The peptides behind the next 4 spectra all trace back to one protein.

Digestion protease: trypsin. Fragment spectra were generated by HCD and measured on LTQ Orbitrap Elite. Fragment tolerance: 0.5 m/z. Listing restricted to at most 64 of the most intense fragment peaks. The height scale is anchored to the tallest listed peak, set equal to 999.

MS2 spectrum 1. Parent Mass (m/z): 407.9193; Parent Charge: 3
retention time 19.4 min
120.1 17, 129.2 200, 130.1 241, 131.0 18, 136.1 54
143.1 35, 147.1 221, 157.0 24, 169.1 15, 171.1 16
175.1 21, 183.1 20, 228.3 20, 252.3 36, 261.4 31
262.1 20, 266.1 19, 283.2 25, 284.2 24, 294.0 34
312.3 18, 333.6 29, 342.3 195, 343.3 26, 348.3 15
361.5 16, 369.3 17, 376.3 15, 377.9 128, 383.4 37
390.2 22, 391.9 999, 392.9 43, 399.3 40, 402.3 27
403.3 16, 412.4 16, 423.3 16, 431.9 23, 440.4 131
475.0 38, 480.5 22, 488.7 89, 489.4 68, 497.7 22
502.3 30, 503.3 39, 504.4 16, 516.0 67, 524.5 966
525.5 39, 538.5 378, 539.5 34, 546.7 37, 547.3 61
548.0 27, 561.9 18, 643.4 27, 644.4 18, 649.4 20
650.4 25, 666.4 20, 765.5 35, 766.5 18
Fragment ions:
mz,ion
129.2,a1 or y1-H2O
130.1,y1-NH3
147.1,y1
252.3,b2-H2O
342.3,b6++
391.9,b7++
399.3,b3
440.4,y4 or b8++
488.7,b9++
524.5,y10-H2O++
538.5,b10++
Top candidate: RIEAGRVPPVK
Chance of being right: 99%

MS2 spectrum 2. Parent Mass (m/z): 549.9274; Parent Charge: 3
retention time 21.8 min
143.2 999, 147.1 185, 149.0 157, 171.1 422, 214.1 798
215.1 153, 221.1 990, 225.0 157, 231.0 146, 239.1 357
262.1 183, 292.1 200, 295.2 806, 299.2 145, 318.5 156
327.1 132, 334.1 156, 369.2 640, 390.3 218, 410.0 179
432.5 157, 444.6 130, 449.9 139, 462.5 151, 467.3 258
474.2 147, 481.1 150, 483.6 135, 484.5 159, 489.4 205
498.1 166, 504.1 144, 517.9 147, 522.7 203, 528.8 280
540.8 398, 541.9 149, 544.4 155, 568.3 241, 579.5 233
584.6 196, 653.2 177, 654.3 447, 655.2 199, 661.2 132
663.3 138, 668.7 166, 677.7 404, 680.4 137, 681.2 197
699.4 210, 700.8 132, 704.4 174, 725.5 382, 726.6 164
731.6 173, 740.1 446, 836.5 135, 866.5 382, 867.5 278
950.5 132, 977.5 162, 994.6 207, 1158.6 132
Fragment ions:
mz,ion
147.1,y1
262.1,y2
295.2,b2
390.3,y3
462.5,b8++
481.1,b4
484.5,y8++
498.1,b9++
540.8,y9++
568.3,b5
584.6,y10++
654.3,y5
655.2,y5 isotope
663.3,b6-H2O
677.7,y12++
725.5,y6
726.6,y6 isotope
836.5,y7-NH3
950.5,y8-NH3
994.6,b9
Top candidate: FM(ox)DASINQATYKDK
Chance of being right: 99%

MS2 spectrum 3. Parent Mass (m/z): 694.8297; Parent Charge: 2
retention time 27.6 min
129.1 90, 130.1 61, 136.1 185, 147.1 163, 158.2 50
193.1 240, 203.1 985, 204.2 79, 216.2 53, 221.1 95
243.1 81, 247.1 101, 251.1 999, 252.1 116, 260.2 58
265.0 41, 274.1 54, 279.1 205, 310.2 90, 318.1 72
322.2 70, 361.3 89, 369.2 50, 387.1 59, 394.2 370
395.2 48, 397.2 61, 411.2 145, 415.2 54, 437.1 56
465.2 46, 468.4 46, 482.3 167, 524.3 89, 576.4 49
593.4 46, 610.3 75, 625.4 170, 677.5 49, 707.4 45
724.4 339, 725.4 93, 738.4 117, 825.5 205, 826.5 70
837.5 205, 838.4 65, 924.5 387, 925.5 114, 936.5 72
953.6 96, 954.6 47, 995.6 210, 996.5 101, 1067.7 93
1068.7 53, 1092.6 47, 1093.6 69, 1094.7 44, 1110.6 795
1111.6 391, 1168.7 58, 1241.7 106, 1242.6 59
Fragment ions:
mz,ion
129.1,y1-H2O
136.1,imm(Y)
147.1,y1
251.1,a2
279.1,b2
310.2,y2
394.2,b3
395.2,b3 isotope
411.2,y3
437.1,a4
482.3,y4
524.3,a5
593.4,y5-NH3
610.3,y5
707.4,y6-NH3
724.4,y6
725.4,y6 isotope
837.5,y7
838.4,y7 isotope
924.5,y8
925.5,y8 isotope
995.6,y9
996.5,y9 isotope
1092.6,y10-H2O
1093.6,y10-NH3
1094.7,y10-NH3 isotope
1110.6,y10
1111.6,y10 isotope
1241.7,y11
1242.6,b11
Top candidate: FMDASINQATYK
Chance of being right: 99%

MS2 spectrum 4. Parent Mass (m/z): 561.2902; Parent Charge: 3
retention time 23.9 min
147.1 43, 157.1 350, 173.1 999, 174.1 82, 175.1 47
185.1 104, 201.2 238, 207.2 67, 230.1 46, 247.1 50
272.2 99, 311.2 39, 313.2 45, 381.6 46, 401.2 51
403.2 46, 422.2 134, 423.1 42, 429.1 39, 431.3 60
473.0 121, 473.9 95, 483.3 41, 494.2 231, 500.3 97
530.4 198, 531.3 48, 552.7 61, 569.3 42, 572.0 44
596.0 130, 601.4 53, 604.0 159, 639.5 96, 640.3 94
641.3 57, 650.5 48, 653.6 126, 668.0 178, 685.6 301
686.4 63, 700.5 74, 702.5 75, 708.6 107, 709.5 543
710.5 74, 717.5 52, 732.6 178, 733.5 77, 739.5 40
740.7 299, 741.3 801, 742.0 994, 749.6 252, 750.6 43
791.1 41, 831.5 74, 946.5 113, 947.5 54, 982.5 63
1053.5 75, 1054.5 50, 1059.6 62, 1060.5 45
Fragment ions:
mz,ion
157.1,a2 or y1-H2O
185.1,b2
313.2,b3
431.3,y3
500.3,y12+++
530.4,y4 or y9++
601.4,y5
604.0,y10++
685.6,y11++
702.5,y6
749.6,y12++
831.5,y7
946.5,y8
947.5,y8 isotope
1059.6,y9
1060.5,y9 isotope
Top candidate: AIQYM(ox)IDETAVQKR
Chance of being right: 99%

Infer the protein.
Extracellular solute-binding protein family 1 (Ccel_1133, B8HZZ0, Ruminiclostridium cellulolyticum).

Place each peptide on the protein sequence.
FMDASINQATYK (149-160), FMDASINQATYKDK (149-162), AIQYMIDETAVQKR (359-372), RIEAGRVPPVK (372-382).

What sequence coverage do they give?
In residues: 38 of 451, or 8%.